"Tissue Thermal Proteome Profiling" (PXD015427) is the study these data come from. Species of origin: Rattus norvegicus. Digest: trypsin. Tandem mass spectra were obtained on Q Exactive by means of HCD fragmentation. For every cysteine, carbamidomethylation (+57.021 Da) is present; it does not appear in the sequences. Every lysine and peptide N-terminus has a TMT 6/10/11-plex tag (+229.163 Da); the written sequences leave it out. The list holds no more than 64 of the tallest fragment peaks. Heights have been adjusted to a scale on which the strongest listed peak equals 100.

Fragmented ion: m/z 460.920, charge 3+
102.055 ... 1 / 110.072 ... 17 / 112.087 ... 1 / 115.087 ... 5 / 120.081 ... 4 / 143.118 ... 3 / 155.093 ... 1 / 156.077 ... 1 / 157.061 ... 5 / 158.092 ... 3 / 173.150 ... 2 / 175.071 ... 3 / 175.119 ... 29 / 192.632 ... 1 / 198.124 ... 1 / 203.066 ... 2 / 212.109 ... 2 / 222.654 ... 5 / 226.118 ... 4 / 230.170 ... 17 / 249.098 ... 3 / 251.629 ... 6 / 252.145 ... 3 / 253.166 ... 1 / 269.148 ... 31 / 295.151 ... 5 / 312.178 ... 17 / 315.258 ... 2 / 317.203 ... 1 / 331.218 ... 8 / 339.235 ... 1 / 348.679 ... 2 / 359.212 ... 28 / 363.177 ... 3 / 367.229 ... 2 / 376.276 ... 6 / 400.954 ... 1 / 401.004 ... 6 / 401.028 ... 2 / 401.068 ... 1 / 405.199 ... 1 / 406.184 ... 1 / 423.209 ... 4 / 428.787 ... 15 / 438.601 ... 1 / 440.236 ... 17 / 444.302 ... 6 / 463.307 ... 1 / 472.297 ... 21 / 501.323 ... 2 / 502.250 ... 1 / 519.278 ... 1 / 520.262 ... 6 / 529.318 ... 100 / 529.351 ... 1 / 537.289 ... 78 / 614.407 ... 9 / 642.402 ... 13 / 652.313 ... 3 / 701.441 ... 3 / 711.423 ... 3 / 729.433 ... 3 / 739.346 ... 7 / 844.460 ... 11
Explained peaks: 175.119 (y1+); 312.178 (y2+); 440.236 (y3+); 537.289 (y4+); 269.148 (y4++); 652.313 (y5+); 739.346 (y6+); 359.212 (b1+); 472.297 (b2+); 529.318 (b3+); 642.402 (b4+); 729.433 (b5+); 844.460 (b6+); 158.092 (y1-NH3+); 295.151 (y2-NH3+); 423.209 (y3-NH3+); 212.109 (y3-NH3++); 519.278 (y4-H2O+); 520.262 (y4-NH3+); 711.423 (b5-H2O+); 331.218 (a1+); 444.302 (a2+); 501.323 (a3+); 614.407 (a4+); 701.441 (a5+); 175.071 (int(SD-CO)); 198.124 (int(PQ-CO)); 203.066 (int(SD)); 226.118 (int(PQ)); 363.177 (int(PQH)); 102.055 (immonium E); 110.072 (immonium H); 112.087 (immonium R-NH3); 230.170 (cleaved tag)
Likeliest peptide: EIGISDPQHR, secure, 99%
Mods: only the fixed ones; Elemental formula: C56[13C]4H98N17[15N]O19; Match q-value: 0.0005; Precursor neutral mass: 1379.738 Da; Residues whose order the peaks leave open: none